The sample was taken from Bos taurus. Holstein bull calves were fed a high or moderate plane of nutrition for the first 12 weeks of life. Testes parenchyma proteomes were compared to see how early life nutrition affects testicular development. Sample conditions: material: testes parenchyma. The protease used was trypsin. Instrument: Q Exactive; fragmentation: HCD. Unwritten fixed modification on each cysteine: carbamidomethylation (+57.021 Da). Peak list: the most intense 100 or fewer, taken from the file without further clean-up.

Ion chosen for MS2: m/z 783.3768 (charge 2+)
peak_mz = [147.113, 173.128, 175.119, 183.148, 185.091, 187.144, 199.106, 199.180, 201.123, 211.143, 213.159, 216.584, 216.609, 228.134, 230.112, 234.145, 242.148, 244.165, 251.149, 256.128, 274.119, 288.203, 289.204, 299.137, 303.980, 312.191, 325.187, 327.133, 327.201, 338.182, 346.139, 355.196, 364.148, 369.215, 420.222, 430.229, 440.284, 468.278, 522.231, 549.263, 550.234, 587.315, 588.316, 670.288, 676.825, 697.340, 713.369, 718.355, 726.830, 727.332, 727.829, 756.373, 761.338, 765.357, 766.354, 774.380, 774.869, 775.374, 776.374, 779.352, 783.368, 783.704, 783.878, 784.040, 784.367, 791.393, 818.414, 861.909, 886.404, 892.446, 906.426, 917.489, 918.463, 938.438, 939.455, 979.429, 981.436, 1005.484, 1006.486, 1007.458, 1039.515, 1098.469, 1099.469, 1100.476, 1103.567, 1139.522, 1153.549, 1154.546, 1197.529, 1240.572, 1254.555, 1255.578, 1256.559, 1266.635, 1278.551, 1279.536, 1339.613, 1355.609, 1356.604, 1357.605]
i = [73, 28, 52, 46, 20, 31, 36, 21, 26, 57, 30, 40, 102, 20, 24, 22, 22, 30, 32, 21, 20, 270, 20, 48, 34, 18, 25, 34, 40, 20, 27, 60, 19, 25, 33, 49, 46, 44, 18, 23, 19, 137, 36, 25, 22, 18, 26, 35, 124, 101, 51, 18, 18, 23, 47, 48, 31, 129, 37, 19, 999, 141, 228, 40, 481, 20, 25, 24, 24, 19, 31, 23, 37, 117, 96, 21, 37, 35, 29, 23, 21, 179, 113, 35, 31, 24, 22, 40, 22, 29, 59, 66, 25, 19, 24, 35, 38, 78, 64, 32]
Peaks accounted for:
175.119: y1 +R
288.203: y2 +L
587.315: y5 +PSD
718.355: y6 +M
775.374: y7 +G
938.438: y8 +Y
1098.469: y9 +C
1197.529: y10 +V
1254.555: y11 +G
1355.609: y12 +T
726.830: y13++ +P
211.143: b2 +LP
312.191: b3 +T
369.215: b4 +G
468.278: b5 +V
979.429: b9
1278.551: b12 +PSD
183.148: a2
440.284: a5
774.380: precursor-H2O++
774.869: precursor-NH3++
256.128: PTG internal
355.196: PTGV internal
289.204: y2 13C
588.316: y5 13C
727.332: y13++ 13C
727.829: y13++ 13C2
776.374: y7 13C
1099.469: y9 13C
1100.476: y9 13C2
1356.604: y12 13C
1357.605: y12 13C2
Best candidate: LPTGVCYGMPSDLR
Conf.: very high
PTMs: only the fixed ones | Chemical formula: C67H108N18O21S2 | Share of listed intensity explained: 36% | Bonds covered: 11 of 13 | From protein: Integrin subunit alpha 4 (ITGA4, F1MEF6) | Order not shown by the fragments: P10-D12